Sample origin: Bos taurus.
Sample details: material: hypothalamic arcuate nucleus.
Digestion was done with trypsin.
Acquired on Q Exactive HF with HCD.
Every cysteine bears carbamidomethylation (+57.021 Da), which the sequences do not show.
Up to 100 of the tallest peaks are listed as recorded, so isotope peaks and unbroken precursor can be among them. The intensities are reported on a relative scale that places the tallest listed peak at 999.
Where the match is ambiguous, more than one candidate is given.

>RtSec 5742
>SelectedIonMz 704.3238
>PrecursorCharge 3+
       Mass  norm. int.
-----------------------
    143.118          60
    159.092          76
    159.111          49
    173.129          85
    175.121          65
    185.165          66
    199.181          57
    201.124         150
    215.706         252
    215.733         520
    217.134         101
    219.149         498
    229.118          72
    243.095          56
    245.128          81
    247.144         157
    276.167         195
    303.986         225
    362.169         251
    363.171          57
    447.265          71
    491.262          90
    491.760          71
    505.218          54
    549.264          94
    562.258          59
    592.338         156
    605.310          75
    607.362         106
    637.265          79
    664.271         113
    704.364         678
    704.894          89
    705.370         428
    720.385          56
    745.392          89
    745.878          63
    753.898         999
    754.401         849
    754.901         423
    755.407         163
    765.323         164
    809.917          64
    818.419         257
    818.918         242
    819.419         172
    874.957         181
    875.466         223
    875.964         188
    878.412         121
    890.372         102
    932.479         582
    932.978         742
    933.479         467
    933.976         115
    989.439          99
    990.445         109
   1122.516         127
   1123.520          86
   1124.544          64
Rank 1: TYHFDPEVPFLQMDDTR - 90%
PTMs: none; Formula: C95H135N23O30S; Mass error: +1.4 ppm; Bond coverage: 8 of 16; Source protein: Alpha-mannosidase (MAN2A2, E1BGJ4); Protein positions: 673-689; Precursor neutral mass: 2109.950 Da; Order not fixed by the main ion series: T1-D5, P6-E7, P9-F10, M13-D15
Identified fragments:
- y1, 175.12
- y2, 276.17
- y5, 637.27
- y6, 765.32
- y7, 878.41
- y9, 1122.52
- b5, 664.27
- b7, 890.37
- b8, 989.44
- b8 13C, 990.45
- y9 13C, 1123.52